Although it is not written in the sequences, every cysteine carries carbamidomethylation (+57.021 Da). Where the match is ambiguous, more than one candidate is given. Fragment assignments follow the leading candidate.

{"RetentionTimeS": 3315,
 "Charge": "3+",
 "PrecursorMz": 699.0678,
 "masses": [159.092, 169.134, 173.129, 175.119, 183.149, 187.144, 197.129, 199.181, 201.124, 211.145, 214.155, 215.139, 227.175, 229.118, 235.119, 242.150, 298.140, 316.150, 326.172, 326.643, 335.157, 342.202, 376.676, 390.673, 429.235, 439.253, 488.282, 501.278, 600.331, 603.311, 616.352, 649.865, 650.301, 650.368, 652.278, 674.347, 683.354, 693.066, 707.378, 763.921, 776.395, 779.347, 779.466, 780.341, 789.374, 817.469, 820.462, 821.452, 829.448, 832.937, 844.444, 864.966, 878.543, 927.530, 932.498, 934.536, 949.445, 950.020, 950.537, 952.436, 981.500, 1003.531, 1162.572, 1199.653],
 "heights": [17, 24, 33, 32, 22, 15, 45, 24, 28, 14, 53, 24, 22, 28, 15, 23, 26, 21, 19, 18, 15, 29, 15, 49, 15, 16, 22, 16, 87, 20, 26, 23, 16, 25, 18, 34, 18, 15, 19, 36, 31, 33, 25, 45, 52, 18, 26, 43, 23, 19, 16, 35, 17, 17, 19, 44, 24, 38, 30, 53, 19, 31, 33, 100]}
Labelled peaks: 214.155 -> a2, 242.150 -> b2, 326.172 -> b3-NH3, 342.202 -> int. LLD, 439.253 -> b4-NH3, 600.331 -> y11++, 649.865 -> y12++, 650.368 -> y12++ 13C, 693.066 -> precursor-H2O+++, 707.378 -> y13++, 763.921 -> y14++, 779.466 -> b7-H2O, 817.469 -> y7, 820.462 -> y15++, 878.543 -> b8-H2O, 927.530 -> y17++, 932.498 -> y8, 1003.531 -> y9, 1199.653 -> y11
First choice: QITLLLDVPVADQAARPFK
Match confidence: almost certain
Modified residues: none; Elemental formula: C96H159N25O27; Monoisotopic mass: 2094.1837 Da; Precursor error: -1.0 ppm; Share of listed intensity explained: 33%; Bonds covered: 9 of 18; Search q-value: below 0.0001; Protein: Cell division protein ZipA (H16_A2061, Q0KA10); Precursor neutral mass: 2094.182 Da
Probably mixed in: DSLLLWGDIVHSHAVQFR, 3+, precursor 698.37. Ions: 175.119 -> y1, 316.150 -> b3, 429.235 -> b4, 844.444 -> y7, 981.500 -> y8

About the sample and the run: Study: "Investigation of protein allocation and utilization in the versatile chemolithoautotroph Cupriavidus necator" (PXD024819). The sample was sourced from Cupriavidus necator H16. Experimental condition: strain: H16 (DSM 428); genome: GCA_000009285.2; material: whole cells; setting: chemostat steady state; medium: minimal medium, ammonium limitation (fructose carbon source); dilution rate: 0.25 per hour. Protease: trypsin. Fragmentation: HCD; instrument: Q Exactive HF.